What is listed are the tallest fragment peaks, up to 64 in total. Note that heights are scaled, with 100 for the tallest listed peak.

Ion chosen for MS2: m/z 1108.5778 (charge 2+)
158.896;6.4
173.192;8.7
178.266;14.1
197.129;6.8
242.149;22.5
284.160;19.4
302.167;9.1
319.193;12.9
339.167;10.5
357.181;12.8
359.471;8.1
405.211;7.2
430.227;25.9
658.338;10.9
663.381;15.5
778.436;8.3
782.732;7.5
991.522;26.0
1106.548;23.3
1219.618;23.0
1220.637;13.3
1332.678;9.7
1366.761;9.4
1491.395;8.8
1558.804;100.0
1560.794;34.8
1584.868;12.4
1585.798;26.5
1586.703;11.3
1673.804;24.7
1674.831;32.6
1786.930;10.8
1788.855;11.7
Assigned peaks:
* 663.381 = y5+
* 991.522 = y8+ +NVD
* 1106.548 = y9+ +D
* 1219.618 = y10+ +L
* 1558.804 = y13+ +PEL
* 1786.930 = y15+ +ID
* 302.167 = b3+ +TSI
* 430.227 = b4+ +Q
* 658.338 = b6+ +ID
* 284.160 = b3-H2O+
* 242.149 = internal IQ
Peptide call: TSIQIDPELLDNVDEFVIR, highly likely
Modified residues: none; Chemical formula: C98H158N24O34; Monoisotopic mass: 2215.1372 Da; Bonds covered: 7 of 18; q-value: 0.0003; Precursor neutral mass: 2215.141 Da

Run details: Recorded for this sample: organism: Saccharomyces cerevisiae. Protein digestion was performed with trypsin. Precursor fragmentation: HCD.